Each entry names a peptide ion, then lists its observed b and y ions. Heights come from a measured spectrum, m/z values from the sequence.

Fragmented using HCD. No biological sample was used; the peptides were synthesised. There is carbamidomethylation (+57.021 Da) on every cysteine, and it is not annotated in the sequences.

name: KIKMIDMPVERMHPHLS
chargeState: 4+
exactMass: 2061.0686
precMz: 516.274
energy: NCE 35
productMz: [106.050, 110.071, 219.134, 242.186, 307.707, 356.193, 365.220, 370.281, 401.541, 445.222, 453.246, 501.322, 503.748, 537.284, 553.282, 590.305, 601.809, 607.637, 615.321, 645.332, 667.329, 671.373, 721.345, 724.842, 729.433, 736.893, 781.384, 805.422, 846.905, 860.473, 1006.489, 1202.610]
abundance: [17, 25, 12, 8, 2, 12, 11, 5, 21, 1, 37, 8, 6, 2, 15, 3, 100, 2, 5, 3, 16, 1, 2, 15, 17, 3, 4, 9, 6, 5, 2, 2]
ann: ["y_1", "imm. H", "y_2", "b_2", "b_5++", "y_3", "b_6++", "b_3", "y_10+++", "y_11+++", "y_4", "b_4", "y_8++", "b_13+++", "y_9++", "y_5", "y_10++", "y_15+++", "b_15+++", "y_16+++", "y_11++", "b_11++", "y_6", "y_12++", "b_6", "b_12++", "y_13++", "b_13++", "y_14++", "b_7", "y_8", "y_10"]

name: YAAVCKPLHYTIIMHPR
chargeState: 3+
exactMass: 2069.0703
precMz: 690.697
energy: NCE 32
productMz: [175.119, 205.119, 235.108, 270.639, 272.172, 306.145, 327.181, 383.723, 405.213, 409.231, 434.247, 515.779, 520.771, 540.271, 565.244, 584.308, 602.303, 640.850, 652.826, 653.355, 689.377, 693.339, 709.368, 753.424, 765.911, 766.439, 790.392, 833.439, 867.487, 882.974, 899.960, 903.476, 918.492, 954.011, 1030.550, 1040.535, 1167.609, 1280.693, 1377.746, 1505.841]
abundance: [9, 1, 100, 1, 26, 65, 1, 1, 7, 18, 1, 3, 10, 31, 2, 18, 4, 2, 6, 45, 34, 1, 3, 20, 2, 32, 1, 39, 56, 23, 1, 3, 44, 15, 43, 5, 14, 4, 34, 1]
ann: ["y_1", "y_3++", "b_2", "y_4++", "y_2", "b_3", "y_5++", "y_6++", "b_4", "y_3", "y_7++", "y_8++", "b_9++", "y_4", "b_5", "y_9++", "b_10++", "y_10++", "b_11++", "y_5", "y_11++", "b_6", "b_12++", "y_12++", "b_13++", "y_6", "b_7", "y_13++", "y_7", "y_14++", "b_15++", "b_8", "y_15++", "y_16++", "y_8", "b_9", "y_9", "y_10", "y_11", "y_12"]

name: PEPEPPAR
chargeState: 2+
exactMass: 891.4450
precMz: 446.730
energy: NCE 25
productMz: [175.119, 220.634, 227.103, 246.156, 324.155, 333.682, 343.209, 398.203, 440.262, 453.198, 569.304, 666.357, 795.400]
abundance: [1, 5, 59, 1, 1, 67, 1, 1, 35, 2, 3, 100, 4]
ann: ["y_1", "y_4++", "b_2", "y_2", "b_3", "y_6++", "y_3", "y_7++", "y_4", "b_4", "y_5", "y_6", "y_7"]

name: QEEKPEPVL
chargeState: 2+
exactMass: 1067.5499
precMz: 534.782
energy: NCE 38
productMz: [132.102, 231.170, 258.108, 328.223, 387.151, 419.701, 554.318, 612.299, 682.413, 741.341, 811.456]
abundance: [100, 32, 23, 87, 12, 5, 28, 7, 14, 20, 12]
ann: ["y_1", "y_2", "b_2", "y_3", "b_3", "b_7++", "y_5", "b_5", "y_6", "b_6", "y_7"]

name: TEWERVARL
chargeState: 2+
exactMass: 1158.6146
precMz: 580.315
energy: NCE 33
productMz: [132.102, 231.098, 288.203, 307.708, 359.240, 372.230, 417.177, 458.309, 465.269, 514.767, 529.791, 702.321, 801.389, 872.426]
abundance: [6, 46, 7, 36, 12, 3, 8, 21, 100, 51, 9, 12, 7, 22]
ann: ["y_1", "b_2", "y_2", "y_5++", "y_3", "y_6++", "b_3", "y_4", "y_7++", "b_8++", "y_8++", "b_5", "b_6", "b_7"]

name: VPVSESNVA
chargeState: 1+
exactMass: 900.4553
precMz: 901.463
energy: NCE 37
productMz: [189.123, 197.128, 296.197, 383.229, 512.271, 599.304, 713.346, 802.394, 812.415]
abundance: [2, 100, 21, 18, 11, 9, 21, 2, 2]
ann: ["y_2", "b_2", "b_3", "b_4", "b_5", "b_6", "b_7", "y_8", "b_8"]

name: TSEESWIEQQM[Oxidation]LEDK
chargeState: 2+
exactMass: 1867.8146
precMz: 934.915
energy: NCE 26
productMz: [147.113, 189.087, 262.140, 318.130, 391.182, 447.172, 504.266, 534.204, 651.302, 668.316, 720.284, 779.360, 833.368, 884.391, 907.419, 962.410, 1036.462, 1090.469, 1149.546, 1218.527, 1335.625, 1365.563, 1422.657, 1551.700]
abundance: [6, 8, 19, 11, 15, 22, 13, 11, 16, 5, 17, 24, 11, 3, 31, 5, 100, 4, 75, 3, 34, 3, 34, 6]
ann: ["y_1", "b_2", "y_2", "b_3", "y_3", "b_4", "y_4", "b_5", "y_5", "y_10++", "b_6", "y_6", "b_7", "y_14++", "y_7", "b_8", "y_8", "b_9", "y_9", "b_10", "y_10", "b_11", "y_11", "y_12"]

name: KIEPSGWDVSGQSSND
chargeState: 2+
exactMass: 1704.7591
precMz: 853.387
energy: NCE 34
productMz: [134.045, 242.186, 248.088, 335.120, 371.229, 422.152, 457.224, 468.282, 506.759, 550.275, 555.314, 578.785, 607.232, 612.335, 642.815, 686.331, 694.264, 793.332, 798.414, 913.441, 1012.510, 1099.542, 1156.563, 1284.622, 1335.545, 1371.654]
abundance: [7, 15, 100, 31, 100, 27, 4, 3, 5, 8, 11, 3, 6, 12, 3, 3, 11, 4, 39, 78, 56, 23, 14, 17, 5, 3]
ann: ["y_1", "b_2", "y_2", "y_3", "b_3", "y_4", "b_8++", "b_4", "b_9++", "b_10++", "b_5", "b_11++", "y_6", "b_6", "b_12++", "b_13++", "y_7", "y_8", "b_7", "b_8", "b_9", "b_10", "b_11", "b_12", "y_13", "b_13"]

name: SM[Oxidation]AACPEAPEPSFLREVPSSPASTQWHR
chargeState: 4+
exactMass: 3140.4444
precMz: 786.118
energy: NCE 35
productMz: [175.119, 235.075, 306.112, 312.178, 377.149, 491.746, 498.257, 535.262, 537.180, 626.316, 627.305, 727.363, 814.395, 875.953, 885.433, 982.485, 1041.529, 1069.517, 1154.577, 1156.549, 1190.096, 1253.602, 1254.617, 1352.671]
abundance: [74, 77, 100, 14, 34, 13, 17, 6, 9, 10, 9, 27, 30, 5, 17, 22, 46, 12, 38, 31, 16, 18, 28, 8]
ann: ["y_1", "b_2", "b_3", "y_2", "b_4", "y_8++", "y_3", "y_9++", "b_5", "y_4", "y_11++", "y_5", "y_6", "y_15++", "y_7", "y_8", "y_18++", "y_9", "y_20++", "y_10", "y_21++", "y_11", "y_22++", "y_12"]

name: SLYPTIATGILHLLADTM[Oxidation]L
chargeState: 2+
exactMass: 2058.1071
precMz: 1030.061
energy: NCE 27
productMz: [201.123, 279.137, 364.187, 380.185, 461.239, 495.212, 562.287, 566.249, 657.360, 675.371, 679.333, 746.408, 792.417, 847.456, 848.471, 929.476, 930.003, 1042.560, 1155.644, 1212.666, 1267.704, 1313.713, 1380.789, 1384.750, 1493.873, 1497.834, 1564.910, 1598.882, 1679.937, 1695.935, 1780.984]
abundance: [52, 72, 36, 52, 3, 23, 7, 34, 28, 15, 15, 12, 10, 6, 100, 33, 36, 24, 8, 41, 10, 54, 20, 97, 35, 20, 25, 14, 24, 60, 6]
ann: ["b_2", "y_2", "b_3", "y_3", "b_4", "y_4", "b_5", "y_5", "y_12++", "b_6", "y_6", "b_7", "y_7", "b_8", "y_16++", "y_8", "y_17++", "y_9", "y_10", "y_11", "b_12", "y_12", "b_13", "y_13", "b_14", "y_14", "b_15", "y_15", "b_16", "y_16", "b_17"]

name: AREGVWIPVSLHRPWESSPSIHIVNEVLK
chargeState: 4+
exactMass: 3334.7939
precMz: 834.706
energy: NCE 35
productMz: [147.113, 260.197, 359.265, 476.285, 513.278, 602.351, 664.362, 673.372, 699.357, 701.419, 751.423, 758.059, 812.441, 814.503, 841.440, 950.172, 951.562, 957.510, 993.186, 1044.542, 1136.585, 1193.127, 1262.687]
abundance: [100, 51, 20, 50, 29, 19, 12, 12, 88, 62, 20, 24, 73, 53, 46, 17, 34, 25, 47, 43, 27, 63, 26]
ann: ["y_1", "y_2", "y_3", "y_8++", "b_5", "y_5", "y_17+++", "b_12++", "b_6", "y_6", "b_13++", "b_20+++", "b_7", "y_7", "b_22+++", "b_25+++", "y_8", "b_16++", "b_26+++", "b_18++", "b_20++", "b_21++", "y_22++"]